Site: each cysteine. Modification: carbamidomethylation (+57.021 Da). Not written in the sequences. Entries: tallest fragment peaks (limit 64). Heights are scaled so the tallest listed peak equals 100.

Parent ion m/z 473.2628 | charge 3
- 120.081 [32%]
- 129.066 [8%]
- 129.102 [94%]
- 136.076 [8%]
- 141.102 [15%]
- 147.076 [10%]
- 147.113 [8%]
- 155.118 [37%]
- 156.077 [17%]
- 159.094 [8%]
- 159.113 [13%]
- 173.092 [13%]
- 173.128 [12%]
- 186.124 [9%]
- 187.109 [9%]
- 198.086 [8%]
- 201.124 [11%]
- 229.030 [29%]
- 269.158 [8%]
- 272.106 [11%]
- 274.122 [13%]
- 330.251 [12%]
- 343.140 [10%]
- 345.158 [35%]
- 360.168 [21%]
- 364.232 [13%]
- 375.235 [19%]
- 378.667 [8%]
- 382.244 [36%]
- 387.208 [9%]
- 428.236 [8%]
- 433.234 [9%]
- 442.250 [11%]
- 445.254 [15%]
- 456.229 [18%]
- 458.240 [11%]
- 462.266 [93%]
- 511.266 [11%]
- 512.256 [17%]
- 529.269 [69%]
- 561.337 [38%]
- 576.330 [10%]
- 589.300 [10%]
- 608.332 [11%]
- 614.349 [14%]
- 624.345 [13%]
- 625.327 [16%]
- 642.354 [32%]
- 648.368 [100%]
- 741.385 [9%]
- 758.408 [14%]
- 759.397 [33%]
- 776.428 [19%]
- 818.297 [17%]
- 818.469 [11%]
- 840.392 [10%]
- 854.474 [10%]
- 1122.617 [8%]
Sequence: KNNTALQSVSLRS (prob. 0.99)
PTMs: none | Calculated mass: 1416.7685 Da | Precursor error: -1.4 ppm | Matched intensity: 47% | Backbone bonds with an ion: 7 of 12 | Protein's organism: Homo sapiens | Order not shown by the fragments: K1-T4, L11-S13
Annotation: 375.235 y3+; 462.266 y4+; 561.337 y5+; 648.368 y6+; 776.428 y7+; 445.254 y8++; 458.240 b4+; 529.269 b5+; 642.354 b6+; 758.408 y7-H2O+; 759.397 y7-NH3+; 511.266 b5-H2O+; 512.256 b5-NH3+; 624.345 b6-H2O+; 625.327 b6-NH3+; 159.113 internal-SV-CO; 173.092 internal-TA; 173.128 internal-SL-CO; 187.109 internal-SV; 201.124 internal-SL

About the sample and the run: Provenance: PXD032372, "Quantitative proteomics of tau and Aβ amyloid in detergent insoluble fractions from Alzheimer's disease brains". Source organism: Homo sapiens. Experimental condition: material: frontal cortex; clinical group: Alzheimer's disease. Digestion: Lys-N. Instrument: Orbitrap Eclipse; fragmentation: HCD.